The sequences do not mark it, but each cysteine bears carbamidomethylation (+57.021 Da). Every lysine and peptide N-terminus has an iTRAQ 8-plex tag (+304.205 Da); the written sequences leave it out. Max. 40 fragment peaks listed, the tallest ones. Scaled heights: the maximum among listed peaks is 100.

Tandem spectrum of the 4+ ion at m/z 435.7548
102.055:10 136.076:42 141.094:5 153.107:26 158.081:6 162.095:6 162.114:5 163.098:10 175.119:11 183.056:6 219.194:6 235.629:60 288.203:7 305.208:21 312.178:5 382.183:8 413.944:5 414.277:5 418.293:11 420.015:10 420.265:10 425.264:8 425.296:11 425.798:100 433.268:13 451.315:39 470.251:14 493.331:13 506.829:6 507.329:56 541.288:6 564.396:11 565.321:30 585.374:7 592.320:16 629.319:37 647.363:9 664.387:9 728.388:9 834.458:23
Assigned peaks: 451.315 = y1+, 564.396 = y2+, 433.268 = b1+, 647.363 = b3+, 102.055 = immonium E
Best candidate: QVDLSEAEIK
P(correct): 90%
Molecular formula: C62[13C]14H130N18[15N]2O25
Precursor error: -1.5 ppm
Backbone bonds with an ion: 4 of 9
Source protein: Serine/threonine-protein phosphatase (PHATRDRAFT_50645, B7FRF1)
Protein positions: 37-46
Measured neutral mass: 1738.990 Da
Order taken from the database: V2-D3, L4-E8

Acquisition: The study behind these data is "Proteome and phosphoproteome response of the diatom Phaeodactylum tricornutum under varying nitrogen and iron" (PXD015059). The sample under study is from Phaeodactylum tricornutum. Recorded for this sample: material: cells. The proteins had been digested by trypsin. Instrument used: LTQ Orbitrap Velos.